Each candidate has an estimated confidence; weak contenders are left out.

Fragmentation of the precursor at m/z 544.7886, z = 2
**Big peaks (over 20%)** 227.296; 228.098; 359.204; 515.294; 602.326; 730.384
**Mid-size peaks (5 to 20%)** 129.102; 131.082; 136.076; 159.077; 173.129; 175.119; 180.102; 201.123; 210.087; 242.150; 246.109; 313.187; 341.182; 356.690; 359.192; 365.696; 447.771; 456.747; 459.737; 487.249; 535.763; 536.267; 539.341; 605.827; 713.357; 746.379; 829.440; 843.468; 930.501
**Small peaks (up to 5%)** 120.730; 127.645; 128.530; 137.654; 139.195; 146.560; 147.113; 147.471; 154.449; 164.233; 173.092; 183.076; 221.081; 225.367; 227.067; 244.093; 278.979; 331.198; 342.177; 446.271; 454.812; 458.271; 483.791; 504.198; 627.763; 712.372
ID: ASSQISGVPSR
Chance of being right: 70%
Peak labels: {"131.08": "a2+", "159.08": "b2+", "173.13": "int(IS-CO)", "175.12": "y1+", "201.12": "int(IS)", "228.10": "b3-H2O+", "242.15": "int(QI)", "246.11": "b3+", "341.18": "int(SGVP)", "342.18": "y3-NH3+", "359.20": "y3+", "456.75": "y9-H2O++", "458.27": "y4+", "487.25": "b5+", "515.29": "y5+", "602.33": "y6+", "843.47": "y8+", "930.50": "y9+"}

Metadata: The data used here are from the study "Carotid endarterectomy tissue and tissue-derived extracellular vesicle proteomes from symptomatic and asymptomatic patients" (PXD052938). This one is from Homo sapiens. The peptides come from proteins digested with trypsin. Precursors were fragmented using HCD; instrument: Orbitrap Exploris 480.